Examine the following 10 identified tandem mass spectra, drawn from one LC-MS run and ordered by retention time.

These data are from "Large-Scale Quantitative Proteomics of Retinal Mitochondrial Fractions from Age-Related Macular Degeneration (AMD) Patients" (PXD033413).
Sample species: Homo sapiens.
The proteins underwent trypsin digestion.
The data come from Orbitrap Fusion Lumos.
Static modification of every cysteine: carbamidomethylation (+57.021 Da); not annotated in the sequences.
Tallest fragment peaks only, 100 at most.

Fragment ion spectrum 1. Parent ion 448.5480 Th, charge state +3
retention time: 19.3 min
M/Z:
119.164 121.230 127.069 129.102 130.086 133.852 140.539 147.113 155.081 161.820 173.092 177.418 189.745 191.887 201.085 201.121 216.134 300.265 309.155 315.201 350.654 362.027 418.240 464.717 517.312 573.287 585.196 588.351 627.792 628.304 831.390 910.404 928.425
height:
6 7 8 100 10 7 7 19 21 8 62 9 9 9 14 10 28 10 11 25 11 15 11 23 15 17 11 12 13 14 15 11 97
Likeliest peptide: AESKPEEEEPAK
ID confidence: 0.90
Fragment annotation: 147.113 is y(1); 315.201 is y(3); 573.287 is y(5); 928.425 is y(8); 464.717 is y(8)^2+; 201.085 is b(2); 129.102 is y(1)-H2O; 130.086 is y(1)-NH3; 201.121 is y(2)-NH3; 910.404 is y(8)-H2O; 627.792 is y(11)-H2O^2+; 173.092 is a(2); 216.134 is internal SK

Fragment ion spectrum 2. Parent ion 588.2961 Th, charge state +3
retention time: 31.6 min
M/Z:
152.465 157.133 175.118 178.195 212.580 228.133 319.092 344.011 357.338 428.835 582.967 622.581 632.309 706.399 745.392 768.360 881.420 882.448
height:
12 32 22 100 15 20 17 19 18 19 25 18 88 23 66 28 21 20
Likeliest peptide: LNSHMNALHLGSQANR
ID confidence: 0.90
Fragment annotation: 175.118 is y(1); 632.309 is y(6); 745.392 is y(7); 882.448 is y(8); 228.133 is b(2); 881.420 is b(8)

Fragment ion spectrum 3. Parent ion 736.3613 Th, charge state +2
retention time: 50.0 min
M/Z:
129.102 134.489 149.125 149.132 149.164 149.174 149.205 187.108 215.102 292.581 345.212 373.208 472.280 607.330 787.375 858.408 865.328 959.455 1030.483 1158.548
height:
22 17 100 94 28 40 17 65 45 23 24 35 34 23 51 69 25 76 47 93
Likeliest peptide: DVVGAATAGQTYYR
ID confidence: 0.90
Fragment annotation: 787.375 is y(6); 858.408 is y(7); 959.455 is y(8); 1030.483 is y(9); 1158.548 is y(11); 215.102 is b(2); 187.108 is a(2)

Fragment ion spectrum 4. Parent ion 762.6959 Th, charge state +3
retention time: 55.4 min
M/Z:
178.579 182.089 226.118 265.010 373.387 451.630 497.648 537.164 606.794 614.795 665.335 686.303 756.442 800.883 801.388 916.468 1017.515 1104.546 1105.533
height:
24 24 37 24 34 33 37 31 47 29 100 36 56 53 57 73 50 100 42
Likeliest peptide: GQQESGVSPSPQSTCGGLLSGPR
ID confidence: 0.90
Fragment annotation: 756.442 is y(8); 916.468 is y(9); 1017.515 is y(10); 1104.546 is y(11); 665.335 is y(13)^2+; 800.883 is y(16)^2+; 686.303 is b(7); 226.118 is internal PQ; 801.388 is y(16)^2+ isotope

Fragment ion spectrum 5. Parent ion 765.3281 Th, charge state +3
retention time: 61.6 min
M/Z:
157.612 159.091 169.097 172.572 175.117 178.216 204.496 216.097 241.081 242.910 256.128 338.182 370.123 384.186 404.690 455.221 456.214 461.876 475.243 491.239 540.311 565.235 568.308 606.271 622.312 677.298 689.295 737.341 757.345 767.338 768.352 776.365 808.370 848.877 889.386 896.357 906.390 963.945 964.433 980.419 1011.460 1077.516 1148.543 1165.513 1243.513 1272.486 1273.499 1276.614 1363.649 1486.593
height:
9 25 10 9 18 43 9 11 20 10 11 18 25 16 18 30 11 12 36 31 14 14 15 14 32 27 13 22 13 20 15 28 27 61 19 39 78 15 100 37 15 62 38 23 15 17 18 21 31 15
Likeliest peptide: (-17.03)-QEEIDYRPDGGAGDADFHYR
ID confidence: 0.99
Fragment annotation: 175.117 is y(1); 338.182 is y(2); 475.243 is y(3); 622.312 is y(4); 737.341 is y(5); 808.370 is y(6); 404.690 is y(6)^2+; 980.419 is y(8); 1165.513 is y(11); 689.295 is y(13)^2+; 767.338 is y(14)^2+; 848.877 is y(15)^2+; 906.390 is y(16)^2+; 241.081 is b(2); 370.123 is b(3); 565.235 is b(9)^2+; 1243.513 is b(11); 1486.593 is b(14); 677.298 is b(13)-H2O^2+

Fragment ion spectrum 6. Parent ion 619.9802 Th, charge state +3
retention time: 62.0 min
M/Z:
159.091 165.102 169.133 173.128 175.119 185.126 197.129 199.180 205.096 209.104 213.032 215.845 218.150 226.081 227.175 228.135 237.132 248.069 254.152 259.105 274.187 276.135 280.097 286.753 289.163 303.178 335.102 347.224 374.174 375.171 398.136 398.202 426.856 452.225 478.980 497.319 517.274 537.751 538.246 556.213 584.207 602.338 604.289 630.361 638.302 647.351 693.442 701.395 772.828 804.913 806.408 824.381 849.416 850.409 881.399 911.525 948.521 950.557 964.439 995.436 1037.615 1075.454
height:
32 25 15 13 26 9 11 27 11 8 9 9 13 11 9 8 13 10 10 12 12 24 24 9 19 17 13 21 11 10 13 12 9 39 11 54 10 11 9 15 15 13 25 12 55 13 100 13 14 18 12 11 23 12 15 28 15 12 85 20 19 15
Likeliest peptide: SCSMNQLSSGIPVPKPR
ID confidence: 0.90
Fragment annotation: 175.119 is y(1); 497.319 is y(4); 693.442 is y(6); 347.224 is y(6)^2+; 1037.615 is y(10); 248.069 is b(2); 335.102 is b(3)

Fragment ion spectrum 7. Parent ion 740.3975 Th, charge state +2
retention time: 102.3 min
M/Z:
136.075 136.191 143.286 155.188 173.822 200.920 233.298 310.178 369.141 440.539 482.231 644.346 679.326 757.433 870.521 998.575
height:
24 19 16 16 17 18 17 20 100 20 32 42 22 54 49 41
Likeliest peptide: (-17.03)-QEQLQLINNQLR
ID confidence: 0.90
Fragment annotation: 644.346 is y(5); 757.433 is y(6); 870.521 is y(7); 998.575 is y(8); 369.141 is b(3); 482.231 is b(4)

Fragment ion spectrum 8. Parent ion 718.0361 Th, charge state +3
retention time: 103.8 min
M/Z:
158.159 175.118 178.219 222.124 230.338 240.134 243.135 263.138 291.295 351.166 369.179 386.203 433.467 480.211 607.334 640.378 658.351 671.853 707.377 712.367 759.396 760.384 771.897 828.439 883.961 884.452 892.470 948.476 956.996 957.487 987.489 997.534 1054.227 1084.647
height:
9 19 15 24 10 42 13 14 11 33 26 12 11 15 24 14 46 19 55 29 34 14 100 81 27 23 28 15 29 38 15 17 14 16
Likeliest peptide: (-17.03)-QKEQLEAEAQALRQELER
ID confidence: 0.90
Fragment annotation: 175.118 is y(1); 607.334 is y(10)^2+; 671.853 is y(11)^2+; 707.377 is y(12)^2+; 771.897 is y(13)^2+; 828.439 is y(14)^2+; 892.470 is y(15)^2+; 956.996 is y(16)^2+; 240.134 is b(2); 369.179 is b(3); 997.534 is y(8)-NH3; 883.961 is y(15)-NH3^2+; 948.476 is y(16)-NH3^2+; 222.124 is b(2)-H2O; 351.166 is b(3)-H2O; 480.211 is b(4)-NH3; 712.367 is prec-NH3^3+; 243.135 is internal LE; 386.203 is internal KEQ

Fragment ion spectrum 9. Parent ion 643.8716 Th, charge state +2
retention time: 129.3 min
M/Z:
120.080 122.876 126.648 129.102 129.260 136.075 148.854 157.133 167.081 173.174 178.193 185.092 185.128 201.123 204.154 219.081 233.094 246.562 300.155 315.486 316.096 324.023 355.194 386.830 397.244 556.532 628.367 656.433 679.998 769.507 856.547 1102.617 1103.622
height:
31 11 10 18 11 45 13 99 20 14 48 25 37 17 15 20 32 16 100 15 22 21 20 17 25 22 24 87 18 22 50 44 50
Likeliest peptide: ALDMSLPSLVLK
ID confidence: 0.90
Fragment annotation: 656.433 is y(6); 856.547 is y(8); 1102.617 is y(10); 185.128 is b(2); 300.155 is b(3); 129.102 is y(1)-H2O; 157.133 is a(2); 167.081 is internal PS-H2O; 185.092 is internal PS; 201.123 is internal SL; 219.081 is internal MS; 397.244 is internal PSLV; 1103.622 is y(10) isotope

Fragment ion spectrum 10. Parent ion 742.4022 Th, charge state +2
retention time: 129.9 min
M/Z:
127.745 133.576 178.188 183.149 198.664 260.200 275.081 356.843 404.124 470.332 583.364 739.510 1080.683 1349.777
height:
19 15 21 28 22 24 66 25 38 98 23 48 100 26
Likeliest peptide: NCEPMIGLVPILK
ID confidence: 0.90
Fragment annotation: 260.200 is y(2); 470.332 is y(4); 739.510 is y(7); 1080.683 is y(10); 275.081 is b(2); 404.124 is b(3)